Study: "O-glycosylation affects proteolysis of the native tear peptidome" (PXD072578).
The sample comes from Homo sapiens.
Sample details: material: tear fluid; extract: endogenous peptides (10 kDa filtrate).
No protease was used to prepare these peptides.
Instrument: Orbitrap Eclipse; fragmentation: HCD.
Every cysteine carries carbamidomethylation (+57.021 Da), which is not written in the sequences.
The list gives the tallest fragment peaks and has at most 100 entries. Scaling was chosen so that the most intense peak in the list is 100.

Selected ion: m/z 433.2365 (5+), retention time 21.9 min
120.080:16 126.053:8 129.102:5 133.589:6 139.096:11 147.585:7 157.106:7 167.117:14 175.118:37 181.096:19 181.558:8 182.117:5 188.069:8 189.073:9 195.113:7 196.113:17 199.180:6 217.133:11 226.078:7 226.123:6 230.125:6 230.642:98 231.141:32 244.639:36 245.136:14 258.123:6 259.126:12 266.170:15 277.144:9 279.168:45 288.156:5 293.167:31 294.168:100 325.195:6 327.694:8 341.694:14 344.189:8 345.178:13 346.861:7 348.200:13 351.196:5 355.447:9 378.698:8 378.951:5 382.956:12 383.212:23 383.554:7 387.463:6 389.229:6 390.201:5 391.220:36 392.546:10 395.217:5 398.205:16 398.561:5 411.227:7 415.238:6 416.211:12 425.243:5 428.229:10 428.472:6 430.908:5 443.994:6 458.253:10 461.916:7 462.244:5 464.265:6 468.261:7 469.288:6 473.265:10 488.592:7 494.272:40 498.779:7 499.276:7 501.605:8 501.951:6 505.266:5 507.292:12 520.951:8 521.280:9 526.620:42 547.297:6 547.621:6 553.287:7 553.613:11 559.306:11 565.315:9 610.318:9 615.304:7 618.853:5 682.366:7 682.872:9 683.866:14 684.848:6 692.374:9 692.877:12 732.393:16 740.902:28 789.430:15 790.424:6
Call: RHPPPPPFQNQQRPPRRG
Probability: 90%
Modified residues: none; Formula: C95H148N36O23; Calculated mass: 2161.1518 Da; Precursor error: -2.6 ppm; Bonds covered: 7 of 17; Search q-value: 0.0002; Protein match: Proline-rich protein 4 (PRR4, Q16378); Protein's organism: Homo sapiens; Order not fixed by the main ion series: R1-H2, F8-N10, Q11-G18
Fragment assignments:
y11++	692.374
y11+++	461.916
y12++	740.902
y12+++	494.272
y13++	789.430
y13+++	526.620
b2	294.168
b2++	147.585
b3	391.220
b3++	196.113
b4++	244.639
b5++	293.167
b6	682.366
b6++	341.694
b10+++	390.201
y4-NH3	468.261
y5-NH3	565.315
y7-NH3++	425.243
y10-NH3++	610.318
y11-NH3++	683.866
y12-NH3++	732.393
b2-NH3	277.144
a2	266.170
Imm-F	120.080
y11++ isotope	692.877